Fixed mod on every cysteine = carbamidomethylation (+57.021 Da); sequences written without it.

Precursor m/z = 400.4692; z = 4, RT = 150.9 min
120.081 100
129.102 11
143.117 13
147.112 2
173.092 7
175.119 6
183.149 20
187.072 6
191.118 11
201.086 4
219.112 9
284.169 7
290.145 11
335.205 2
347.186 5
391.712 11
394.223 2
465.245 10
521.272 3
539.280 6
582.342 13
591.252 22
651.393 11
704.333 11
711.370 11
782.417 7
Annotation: [(120.081, "F immonium"), (129.102, "y1-H2O"), (147.112, "y1"), (173.092, "AE-CO internal"), (187.072, "GE internal"), (191.118, "FA-CO internal"), (201.086, "AE internal"), (219.112, "FA internal"), (284.169, "y2"), (347.186, "y6-H2O^2"), (391.712, "y7^2"), (465.245, "y8^2"), (539.280, "b5-H2O"), (582.342, "y5"), (711.370, "y6"), (782.417, "y7")]
Suggested sequence: EKLGELFAEAVQHK [90%]
Modified residues: none; Monoisotopic mass: 1597.8464 Da; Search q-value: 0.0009; Protein: Putative NAD(P)H nitroreductase (PP_4506, Q88EF9); Protein's organism: Pseudomonas putida; Precursor neutral mass: 1597.848 Da

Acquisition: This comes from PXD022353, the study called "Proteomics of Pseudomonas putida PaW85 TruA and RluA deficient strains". This sample is of Pseudomonas putida KT2440 origin. The sample: strain: PaW85 (KT2440 isogenic); material: whole cells; genotype: wild type; medium: M9 glucose + casamino acids; time: mid-log phase. Digest: trypsin. Which instrument? LTQ Orbitrap XL.